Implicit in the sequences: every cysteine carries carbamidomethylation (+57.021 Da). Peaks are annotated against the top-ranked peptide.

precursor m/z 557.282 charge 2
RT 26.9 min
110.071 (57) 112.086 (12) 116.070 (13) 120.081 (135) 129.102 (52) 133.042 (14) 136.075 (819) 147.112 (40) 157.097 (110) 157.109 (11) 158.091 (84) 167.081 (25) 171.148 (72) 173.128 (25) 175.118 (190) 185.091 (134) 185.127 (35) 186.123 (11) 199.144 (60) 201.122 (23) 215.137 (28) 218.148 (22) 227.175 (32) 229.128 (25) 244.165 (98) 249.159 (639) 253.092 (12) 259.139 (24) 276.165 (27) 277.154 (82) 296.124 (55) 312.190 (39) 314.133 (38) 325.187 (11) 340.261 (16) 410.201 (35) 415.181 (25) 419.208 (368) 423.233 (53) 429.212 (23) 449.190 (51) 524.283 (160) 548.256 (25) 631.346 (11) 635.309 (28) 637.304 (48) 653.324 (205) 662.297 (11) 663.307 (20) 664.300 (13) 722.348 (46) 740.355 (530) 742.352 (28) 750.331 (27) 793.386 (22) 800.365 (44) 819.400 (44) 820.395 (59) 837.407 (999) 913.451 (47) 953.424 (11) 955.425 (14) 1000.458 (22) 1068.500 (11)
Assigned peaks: 112.09 -> immonium R-NH3, 120.08 -> immonium F, 136.08 -> immonium Y, 157.10 -> int(PS-CO), 157.11 -> y1-H2O, 158.09 -> y1-NH3, 167.08 -> int(PS-H2O), 175.12 -> y1, 185.09 -> int(PS), 249.16 -> a2, 259.14 -> y2-NH3, 276.17 -> y2, 277.15 -> b2, 296.12 -> int(PSE-H2O), 314.13 -> int(PSE), 410.20 -> y7-H2O 2+, 415.18 -> int(PSET), 419.21 -> y7 2+, 423.23 -> y3, 524.28 -> y4, 635.31 -> y5-H2O, 653.32 -> y5, 722.35 -> y6-H2O, 740.36 -> y6, 819.40 -> y7-H2O, 837.41 -> y7
Best candidate: IYPSETFTR
ID confidence: confident
Modifications: none | Calculated mass: 1112.5502 Da | Intensity explained: 81% | Bond coverage: 7 of 8 | Measured neutral mass: 1112.549 Da | Order not fixed by the main ion series: I1-Y2

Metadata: Source species: Homo sapiens. Experimental condition: run type: fraction series; strain: MHCC97H; material: cells; health: hepatocellular carcinoma; method: Q Exactive, data-dependent LC-MS/MS. Fragmentation technique: HCD.